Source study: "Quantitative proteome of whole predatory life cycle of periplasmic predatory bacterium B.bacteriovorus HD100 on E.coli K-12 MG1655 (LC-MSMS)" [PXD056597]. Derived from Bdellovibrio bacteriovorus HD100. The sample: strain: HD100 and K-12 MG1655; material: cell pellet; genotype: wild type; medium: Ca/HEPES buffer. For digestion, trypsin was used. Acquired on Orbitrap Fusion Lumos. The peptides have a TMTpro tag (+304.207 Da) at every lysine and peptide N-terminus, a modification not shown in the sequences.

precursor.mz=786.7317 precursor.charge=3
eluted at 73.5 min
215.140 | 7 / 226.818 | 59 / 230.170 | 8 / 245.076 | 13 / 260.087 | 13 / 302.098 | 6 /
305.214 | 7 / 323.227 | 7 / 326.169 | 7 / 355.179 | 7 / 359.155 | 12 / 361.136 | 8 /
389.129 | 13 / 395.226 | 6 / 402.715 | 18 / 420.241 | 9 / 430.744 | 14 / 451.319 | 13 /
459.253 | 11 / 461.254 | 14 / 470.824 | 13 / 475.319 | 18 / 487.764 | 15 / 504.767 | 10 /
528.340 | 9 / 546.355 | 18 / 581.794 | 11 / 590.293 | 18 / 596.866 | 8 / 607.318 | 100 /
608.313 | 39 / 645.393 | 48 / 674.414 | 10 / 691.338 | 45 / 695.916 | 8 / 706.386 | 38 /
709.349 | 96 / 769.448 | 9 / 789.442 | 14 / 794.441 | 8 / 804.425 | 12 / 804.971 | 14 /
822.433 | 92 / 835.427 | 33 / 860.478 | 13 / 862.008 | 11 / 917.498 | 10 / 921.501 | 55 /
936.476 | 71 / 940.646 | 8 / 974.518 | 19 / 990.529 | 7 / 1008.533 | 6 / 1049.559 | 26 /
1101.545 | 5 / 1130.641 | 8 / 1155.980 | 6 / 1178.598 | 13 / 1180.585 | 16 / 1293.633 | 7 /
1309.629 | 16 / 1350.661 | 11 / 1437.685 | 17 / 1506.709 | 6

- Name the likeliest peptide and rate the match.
  DGMTIVSGDEITEVPTYAR
ID confidence: 99%

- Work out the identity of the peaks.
    215.140 int. TI
  245.076 int. DE
  260.087 int. SGD
  302.098 int. GDE
  305.214 cleaved tag
  326.169 int. EVP
  359.155 int. VSGD
  389.129 int. SGDE
  420.241 b1
  459.253 b2-H2O
  590.293 b3-H2O
  607.318 y5
  691.338 b4-H2O
  706.386 y6
  709.349 b4
  794.441 a5
  804.425 b5-H2O
  822.433 b5
  835.427 y7
  921.501 b6
  936.476 y8
  990.529 b7-H2O
  1008.533 b7
  1049.559 y9
  1178.598 y10
  1180.585 b9
  1293.633 y11
  1309.629 b10
  1350.661 y12
  1437.685 y13
Probably mixed in: GIAQDAGGM[Oxidation]GLMIAFTPHDGKK [z=4] - y1 451.319, b2 475.319, b3 546.355, b4 674.414, b5 789.442, b6 860.478, b7 917.498, y3 940.646, b8 974.518